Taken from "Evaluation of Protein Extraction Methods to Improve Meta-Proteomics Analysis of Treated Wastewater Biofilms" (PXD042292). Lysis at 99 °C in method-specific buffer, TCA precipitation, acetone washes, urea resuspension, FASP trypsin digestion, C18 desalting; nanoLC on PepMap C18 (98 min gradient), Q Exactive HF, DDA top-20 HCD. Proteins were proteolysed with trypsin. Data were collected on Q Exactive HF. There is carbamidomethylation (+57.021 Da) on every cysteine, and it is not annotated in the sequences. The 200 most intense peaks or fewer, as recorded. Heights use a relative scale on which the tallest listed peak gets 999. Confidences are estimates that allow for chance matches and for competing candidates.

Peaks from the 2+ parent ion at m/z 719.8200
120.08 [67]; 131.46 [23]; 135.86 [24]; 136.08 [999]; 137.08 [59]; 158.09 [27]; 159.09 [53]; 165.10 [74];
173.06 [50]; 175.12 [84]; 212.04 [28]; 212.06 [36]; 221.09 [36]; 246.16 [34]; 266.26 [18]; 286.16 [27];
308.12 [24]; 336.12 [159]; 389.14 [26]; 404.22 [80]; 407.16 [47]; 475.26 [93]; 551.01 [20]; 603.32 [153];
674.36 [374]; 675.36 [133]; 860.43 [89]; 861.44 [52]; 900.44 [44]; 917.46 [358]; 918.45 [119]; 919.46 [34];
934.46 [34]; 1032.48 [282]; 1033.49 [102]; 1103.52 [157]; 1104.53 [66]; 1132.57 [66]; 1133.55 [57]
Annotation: 175.12 = y1 | 246.16 = y2 | 404.22 = y4 | 475.26 = y5 | 603.32 = y6 | 674.36 = y7 | 860.43 = y8 | 917.46 = y9 | 1032.48 = y10 | 1103.52 = y11 | 173.06 = b2 | 336.12 = b3 | 407.16 = b4 | 158.09 = y1-17 | 900.44 = y9-17 | 308.12 = a3 | 221.09 = internal GY | 136.08 = Imm-Y | 159.09 = Imm-W | 137.08 = Imm-Y iso1 | 675.36 = y7 iso1 | 861.44 = y8 iso1 | 918.45 = y9 iso1 | 919.46 = y9 iso2 | 1033.49 = y10 iso1 | 1104.53 = y11 iso1
Peptide: DGYADGWAQAGTAR
Confidence in the match: very high
Formula: C61H87N19O22 | Theoretical neutral mass: 1437.6273 Da | Precursor mass error: -1.3 ppm | Explained intensity: 88% | Bonds covered: 11 of 13 | Taxon: Escherichia coli | Neutral mass: 1437.625 Da | Residues whose order the peaks leave open: D1-G2, G11-T12